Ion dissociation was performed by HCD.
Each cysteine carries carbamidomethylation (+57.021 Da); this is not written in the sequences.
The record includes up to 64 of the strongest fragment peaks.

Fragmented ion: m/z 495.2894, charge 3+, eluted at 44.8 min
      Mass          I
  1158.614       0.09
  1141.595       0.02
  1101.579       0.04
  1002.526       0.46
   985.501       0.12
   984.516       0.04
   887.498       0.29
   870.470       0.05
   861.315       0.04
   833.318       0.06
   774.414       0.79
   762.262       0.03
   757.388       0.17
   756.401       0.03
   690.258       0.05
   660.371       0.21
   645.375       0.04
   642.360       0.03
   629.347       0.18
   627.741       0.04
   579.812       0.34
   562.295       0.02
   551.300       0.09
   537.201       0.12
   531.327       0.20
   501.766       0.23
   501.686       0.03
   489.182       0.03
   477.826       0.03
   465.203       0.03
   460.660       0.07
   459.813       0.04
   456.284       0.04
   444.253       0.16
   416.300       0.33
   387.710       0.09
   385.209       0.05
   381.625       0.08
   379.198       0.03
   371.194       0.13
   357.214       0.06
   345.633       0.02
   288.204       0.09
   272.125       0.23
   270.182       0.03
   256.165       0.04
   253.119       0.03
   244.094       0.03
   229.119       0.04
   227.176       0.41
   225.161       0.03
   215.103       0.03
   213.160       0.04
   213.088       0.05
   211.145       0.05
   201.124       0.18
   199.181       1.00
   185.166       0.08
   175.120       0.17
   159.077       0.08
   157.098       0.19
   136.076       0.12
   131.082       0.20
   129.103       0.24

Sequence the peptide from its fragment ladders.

Precursor neutral mass is 1482.846 Da (m/z 495.2894, charge state 3+).

Here is the y series, read from the C-terminus and starting from water plus a proton (19.018):
y1 175.120: +156.102 = R
y2 288.204: +113.084 = L/I
y3 416.300: +128.096 = K
y4 531.327: +115.027 = D
y5 660.371: +129.044 = E
y6 774.414: +114.043 = N
y7 887.498: +113.084 = L/I
y8 1002.526: +115.028 = D
y ion 1158.614: +156.088 = a gap that could be R, or G + V
MH+ - last y ion: 325.24 = a gap, not read here

From these steps alone: [325.24 Da][156.088 Da]DLNEDKLR. I and L are not distinguished.

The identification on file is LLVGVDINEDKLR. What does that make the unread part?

325.24 = LLV (calculated 325.237)
156.088 = GV (calculated 156.090)
The whole peptide comes to 1482.841 Da, against 1482.846 measured.

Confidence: secure
Fragment assignments: 129.103 int(VG-CO), 157.098 int(VG), 175.120 y1, 185.166 int(LV-CO), 199.181 a2, 201.124 int(DI-CO), 213.160 int(LV), 215.103 int(VD), 227.176 b2, 229.119 int(DI), 244.094 int(NE), 256.165 int(VGV), 270.182 int(LVG), 272.125 int(GVD), 288.204 y2, 357.214 int(DKL), 371.194 int(VGVD), 379.198 y6-NH3++, 385.209 int(GVDI), 387.710 y6++, 416.300 y3, 444.253 y7++, 501.766 y8++, 531.327 y4, 551.300 y9++, 579.812 y10++, 629.347 y11++, 642.360 y5-H2O, 660.371 y5, 756.401 y6-H2O, 757.388 y6-NH3, 774.414 y6, 870.470 y7-NH3, 887.498 y7, 984.516 y8-H2O, 985.501 y8-NH3, 1002.526 y8, 1141.595 y10-NH3, 1158.614 y10